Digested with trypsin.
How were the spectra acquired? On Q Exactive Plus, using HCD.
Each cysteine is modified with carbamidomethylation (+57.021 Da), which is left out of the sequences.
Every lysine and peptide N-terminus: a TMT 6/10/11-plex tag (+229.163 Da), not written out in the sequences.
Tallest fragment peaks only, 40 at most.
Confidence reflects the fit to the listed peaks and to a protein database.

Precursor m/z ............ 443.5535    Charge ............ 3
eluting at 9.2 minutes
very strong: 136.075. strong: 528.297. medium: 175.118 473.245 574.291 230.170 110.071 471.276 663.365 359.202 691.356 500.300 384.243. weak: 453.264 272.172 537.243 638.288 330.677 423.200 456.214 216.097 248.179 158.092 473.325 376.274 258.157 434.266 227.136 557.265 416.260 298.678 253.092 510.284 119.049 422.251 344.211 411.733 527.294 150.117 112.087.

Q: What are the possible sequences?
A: PGSGYTNTM[+15.9949]R 99%

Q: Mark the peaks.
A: 175.118 is y1+, 423.200 is y3+, 537.243 is y4+, 638.288 is y5+, 384.243 is b2+, 471.276 is b3+, 528.297 is b4+, 691.356 is b5+, 158.092 is y1-NH3+, 258.157 is y2-CH4SO+, 359.202 is y3-CH4SO+, 473.245 is y4-CH4SO+, 574.291 is y5-CH4SO+, 453.264 is b3-H2O+, 510.284 is b4-H2O+, 500.300 is a4+, 663.365 is a5+, 216.097 is TN internal, 112.087 is immonium R-NH3, 136.075 is immonium Y, 230.170 is cleaved tag

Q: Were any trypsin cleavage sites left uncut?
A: No.